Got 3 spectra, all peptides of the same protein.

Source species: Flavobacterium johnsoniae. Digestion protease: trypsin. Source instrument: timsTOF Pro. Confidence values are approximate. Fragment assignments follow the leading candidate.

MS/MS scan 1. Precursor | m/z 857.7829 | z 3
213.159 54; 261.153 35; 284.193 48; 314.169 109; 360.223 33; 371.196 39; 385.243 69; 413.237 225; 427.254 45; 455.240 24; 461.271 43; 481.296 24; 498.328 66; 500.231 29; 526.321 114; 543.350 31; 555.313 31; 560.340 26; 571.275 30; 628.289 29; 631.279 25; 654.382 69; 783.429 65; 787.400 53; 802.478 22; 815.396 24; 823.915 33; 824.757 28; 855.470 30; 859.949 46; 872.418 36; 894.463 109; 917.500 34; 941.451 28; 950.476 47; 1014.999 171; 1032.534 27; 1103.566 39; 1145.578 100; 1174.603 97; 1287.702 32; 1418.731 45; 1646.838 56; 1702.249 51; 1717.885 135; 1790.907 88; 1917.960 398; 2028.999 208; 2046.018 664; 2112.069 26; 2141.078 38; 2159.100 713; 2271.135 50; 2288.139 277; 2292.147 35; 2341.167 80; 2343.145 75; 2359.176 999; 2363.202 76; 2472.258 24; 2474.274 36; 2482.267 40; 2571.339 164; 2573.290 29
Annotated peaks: y2 +NK (261.153), y3 +V (360.223), y4 +T (461.271), y5 +V (560.340), y7 +KN (802.478), y8 +D (917.500), y9 +D (1032.534), y10 +A (1103.566), y11 +A (1174.603), y12 +L (1287.702), y13 +M (1418.731), y15 +DL (1646.838), y15 2+ (823.915), y16 +A (1717.885), y18 +EA (1917.960), y19 +Q (2046.018), y20 +L (2159.100), y21 +E (2288.139), y22 +A (2359.176), y23 +I (2472.258), y23 3+ (824.757), b2 +VI (213.159), b3 +A (284.193), b4 +E (413.237), b5 +L (526.321), b6 +Q (654.382), b7 +E (783.429), y18-H2O 2+ (950.476), y19-NH3 (2028.999), y19-NH3 2+ (1014.999), y20-H2O (2141.078), y21-NH3 (2271.135), y22-H2O (2341.167), a4 (385.243), a5 (498.328), precursor (2571.339), IAE internal (314.169), IAEL internal (427.254), ELQE internal (500.231)
Assignment: VIAELQEAADLMLAADDKNVTVNK
Conf.: 99%
Competing matches: -

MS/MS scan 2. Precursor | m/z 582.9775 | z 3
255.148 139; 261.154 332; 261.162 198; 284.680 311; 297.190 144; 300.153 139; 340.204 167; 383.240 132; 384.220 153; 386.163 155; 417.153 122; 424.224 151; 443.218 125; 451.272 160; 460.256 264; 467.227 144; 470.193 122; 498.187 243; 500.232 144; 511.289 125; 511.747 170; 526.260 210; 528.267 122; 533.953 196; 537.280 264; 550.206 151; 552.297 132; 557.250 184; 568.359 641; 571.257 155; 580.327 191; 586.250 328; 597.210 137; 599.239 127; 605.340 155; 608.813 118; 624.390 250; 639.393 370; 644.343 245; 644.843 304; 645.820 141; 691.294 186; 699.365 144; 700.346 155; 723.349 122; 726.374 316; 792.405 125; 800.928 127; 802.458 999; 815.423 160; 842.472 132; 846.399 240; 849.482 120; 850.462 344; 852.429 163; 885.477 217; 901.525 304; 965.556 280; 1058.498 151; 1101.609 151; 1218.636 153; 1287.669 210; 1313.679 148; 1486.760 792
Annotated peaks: y5 (568.359), y5 2+ (284.680), y6 +A (639.393), y7 +Y (802.458), y8 +V (901.525), y8 2+ (451.272), y10 +AE (1101.609), y11 2+ +D (608.813), y12 +A (1287.669), y12 2+ (644.343), y14 +AQ (1486.760), y15 3+ +L (533.953), b2 +FL (261.162), b4 +AQ (460.256), b8 (846.399), y2-NH3 (255.148), y3-NH3 (383.240), y13-H2O 2+ (699.365), PAK internal (297.190), AEV internal (300.153), y12 2+ isotope (644.843)
Assignment: FLAQADAEVYAPAKPR
Conf.: 99%
Competing matches: -

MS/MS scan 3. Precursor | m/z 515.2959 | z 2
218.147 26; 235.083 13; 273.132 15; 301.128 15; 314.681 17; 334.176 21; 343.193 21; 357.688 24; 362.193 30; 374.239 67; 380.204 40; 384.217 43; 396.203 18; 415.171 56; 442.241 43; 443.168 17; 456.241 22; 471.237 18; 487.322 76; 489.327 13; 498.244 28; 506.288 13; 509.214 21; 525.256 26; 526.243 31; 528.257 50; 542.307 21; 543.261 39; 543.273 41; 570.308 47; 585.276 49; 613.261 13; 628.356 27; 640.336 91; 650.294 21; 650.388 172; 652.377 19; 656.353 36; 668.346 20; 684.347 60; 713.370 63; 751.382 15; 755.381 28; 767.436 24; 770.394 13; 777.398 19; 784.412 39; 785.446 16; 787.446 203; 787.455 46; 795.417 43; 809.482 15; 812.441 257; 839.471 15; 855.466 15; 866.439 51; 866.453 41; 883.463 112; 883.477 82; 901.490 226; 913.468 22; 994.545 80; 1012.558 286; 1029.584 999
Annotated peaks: y2 +AK (218.147), y4 +GV (374.239), y5 +I (487.322), y6 +Y (650.388), y7 +H (787.446), y8 +N (901.490), b3 +KNH (380.204), b4 +Y (543.273), b5 +I (656.353), b6 +G (713.370), b7 +V (812.441), b8 +A (883.477), b8 2+ (442.241), b3-H2O (362.193), b4-H2O (525.256), b4-NH3 (526.243), b7-NH3 (795.417), b8-NH3 (866.453), a5 (628.356), precursor-H2O 2+ (506.288), precursor (1029.584), YIG internal (334.176), NHY internal (415.171), HYIG internal (471.237), NHYI internal (528.257)
Assignment: KNHYIGVAK
Conf.: 99%
Competing matches: -

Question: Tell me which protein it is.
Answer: Starch-binding associating with outer membrane (SAMN05444388_102377, A0A1M5J402).

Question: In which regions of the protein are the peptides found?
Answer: KNHYIGVAK (135-143), FLAQADAEVYAPAKPR (166-181), VIAELQEAADLMLAADDKNVTVNK (188-211).

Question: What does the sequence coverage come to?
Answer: The sequence coverage is 49 of 577 residues, equal to 8%.